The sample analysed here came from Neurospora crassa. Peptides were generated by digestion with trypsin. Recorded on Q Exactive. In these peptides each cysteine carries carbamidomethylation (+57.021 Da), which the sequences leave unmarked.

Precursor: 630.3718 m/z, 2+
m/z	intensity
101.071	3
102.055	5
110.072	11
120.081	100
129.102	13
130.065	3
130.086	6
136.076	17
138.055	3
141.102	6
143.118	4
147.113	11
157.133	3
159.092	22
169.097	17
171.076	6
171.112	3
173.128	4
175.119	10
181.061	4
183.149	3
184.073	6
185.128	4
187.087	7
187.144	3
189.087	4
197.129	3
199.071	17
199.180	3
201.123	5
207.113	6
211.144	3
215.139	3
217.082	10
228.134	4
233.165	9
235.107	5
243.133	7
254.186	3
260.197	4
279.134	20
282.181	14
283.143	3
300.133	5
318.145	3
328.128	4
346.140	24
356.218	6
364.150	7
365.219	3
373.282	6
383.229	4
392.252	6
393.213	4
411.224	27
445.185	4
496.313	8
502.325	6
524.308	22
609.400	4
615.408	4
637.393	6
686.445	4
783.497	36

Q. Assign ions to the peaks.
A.
147.113: y1 +K
260.197: y2 +L
373.282: y3 +L
502.325: y4 +E
615.408: y5 +I
686.445: y6 +A
783.497: y7 +P
392.252: y7(2+)
217.082: b2 +ES
364.150: b3 +F
129.102: y1-H2O
130.086: y1-NH3
199.071: b2-H2O
346.140: b3-H2O
102.055: a1
189.087: a2
141.102: int(PA-CO)
157.133: int(AI-CO)
169.097: int(PA)
183.149: int(IP-CO)
185.128: int(AI)
207.113: int(SF-CO)
211.144: int(IP)
215.139: int(IE-CO)
235.107: int(SF)
243.133: int(IE)
282.181: int(IPA)
356.218: int(IEL)
411.224: int(PAIE)
524.308: int(PAIEL)
637.393: int(PAIELL)
120.081: imm. F

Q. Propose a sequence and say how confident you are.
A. ESFIPAIELLK [high, 90%]

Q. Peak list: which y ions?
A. y1, y2, y3, y4, y5, y6 and y7.

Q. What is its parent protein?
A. Mitochondrial ATPase (NCU04481, Q7RYC6), residues 297 to 307.